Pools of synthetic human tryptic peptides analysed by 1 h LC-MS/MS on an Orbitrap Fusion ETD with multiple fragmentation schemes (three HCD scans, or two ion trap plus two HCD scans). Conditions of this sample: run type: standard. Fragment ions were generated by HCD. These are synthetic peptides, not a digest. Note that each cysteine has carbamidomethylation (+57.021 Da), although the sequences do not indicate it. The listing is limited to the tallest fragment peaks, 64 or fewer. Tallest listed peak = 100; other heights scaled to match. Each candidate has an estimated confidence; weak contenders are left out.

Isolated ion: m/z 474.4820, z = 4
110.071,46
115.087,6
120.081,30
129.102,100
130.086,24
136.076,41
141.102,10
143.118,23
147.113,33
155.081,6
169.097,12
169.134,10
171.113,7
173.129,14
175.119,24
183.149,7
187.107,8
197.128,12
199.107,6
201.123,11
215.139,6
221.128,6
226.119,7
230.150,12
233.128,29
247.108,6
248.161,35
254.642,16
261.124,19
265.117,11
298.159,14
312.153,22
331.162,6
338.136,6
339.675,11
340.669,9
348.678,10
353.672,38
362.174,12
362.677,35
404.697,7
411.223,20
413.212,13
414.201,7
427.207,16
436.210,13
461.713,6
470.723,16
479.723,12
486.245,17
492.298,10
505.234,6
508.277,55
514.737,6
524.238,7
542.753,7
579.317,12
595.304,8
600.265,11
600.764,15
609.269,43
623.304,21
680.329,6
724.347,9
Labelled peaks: y1-H2O (129.102), y4 (508.277), immonium H (110.071), b11++ (609.269), immonium Y (136.076), b6-H2O++ (353.672), y2 (248.161), b6++ (362.677), y1 (147.113), immonium F (120.081), int. PY-CO (233.128), y1-NH3 (130.086), int. VA-CO (143.118), b5++ (312.153), b5 (623.304), y3 (411.223), int. PY (261.124), b4 (486.245), b7-H2O++ (427.207), y4++ (254.642), b8-H2O++ (470.723), b11-H2O++ iso1 (600.764), b7++ (436.210), y5 (579.317), b8++ (479.723), int. AP (169.097), y2-H2O (230.150), int. YT (265.117), b11-H2O++ (600.265), int. AP-CO (141.102), b6 (724.347), a5 (595.304), int. VA (171.113), b10-H2O++ (542.753), b9-NH3++ (514.737), int. YT-H2O (247.108)
Candidate sequences:
- RQSNHTFSSGDVAPYTK (0.99)
Mods: none; Elemental formula: C81H123N25O28; Monoisotopic mass: 1893.8969 Da; Error: +1.0 ppm; Intensity explained: 77%; Measured neutral mass: 1893.899 Da; Order not fixed by the main ion series: R1-N4, S9-D11